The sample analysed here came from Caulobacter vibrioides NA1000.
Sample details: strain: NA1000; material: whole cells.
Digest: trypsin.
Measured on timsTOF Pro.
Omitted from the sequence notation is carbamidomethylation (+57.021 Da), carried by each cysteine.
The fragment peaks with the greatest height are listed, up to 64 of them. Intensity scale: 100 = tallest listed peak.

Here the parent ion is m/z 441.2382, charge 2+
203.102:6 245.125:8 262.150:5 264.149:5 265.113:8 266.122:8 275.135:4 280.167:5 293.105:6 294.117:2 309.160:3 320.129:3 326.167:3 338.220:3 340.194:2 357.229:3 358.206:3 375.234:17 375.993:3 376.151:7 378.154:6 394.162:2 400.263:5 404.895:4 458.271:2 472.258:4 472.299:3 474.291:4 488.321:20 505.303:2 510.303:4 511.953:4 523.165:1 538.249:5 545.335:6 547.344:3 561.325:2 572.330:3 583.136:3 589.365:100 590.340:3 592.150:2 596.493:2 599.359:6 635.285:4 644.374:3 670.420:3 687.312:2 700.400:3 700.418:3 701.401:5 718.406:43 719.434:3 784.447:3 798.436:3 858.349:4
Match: YETLLSR
Confidence: very strong, 99%
Close rivals: n/a
PTMs: none
Molecular formula: C39H64N10O13
Precursor mass error: -4.1 ppm
Share of listed intensity explained: 56%
Bond coverage: 5 of 6
Protein match: non-specific protein-tyrosine kinase (CCNA_00163, A0A0H3C4L4)
Position in protein: 407-413
Protein's organism: Caulobacter vibrioides
Order not fixed by the main ion series: S6-R7
Peak identities:
203.102 6 ?
245.125 8 y2-NH3
262.150 5 y2
264.149 5 ?
265.113 8 ?
266.122 8 ?
275.135 4 ?
280.167 5 ?
293.105 6 ?
294.117 2 ?
309.160 3 ?
320.129 3 ?
326.167 3 ?
338.220 3 ?
340.194 2 ?
357.229 3 y3-H2O
358.206 3 y3-NH3
375.234 17 y3
375.993 3 ?
376.151 7 b3-H2O
378.154 6 ?
394.162 2 b3
400.263 5 ?
404.895 4 ?
458.271 2 ?
472.258 4 ?
472.299 3 ?
474.291 4 ?
488.321 20 y4
505.303 2 ?
510.303 4 ?
511.953 4 ?
523.165 1 ?
538.249 5 ?
545.335 6 ?
547.344 3 ?
561.325 2 ?
572.330 3 ?
583.136 3 ?
589.365 100 y5
590.340 3 ?
592.150 2 ?
596.493 2 ?
599.359 6 ?
635.285 4 ?
644.374 3 ?
670.420 3 ?
687.312 2 ?
700.400 3 y6-H2O
700.418 3 ?
701.401 5 ?
718.406 43 y6
719.434 3 ?
784.447 3 ?
798.436 3 ?
858.349 4 ?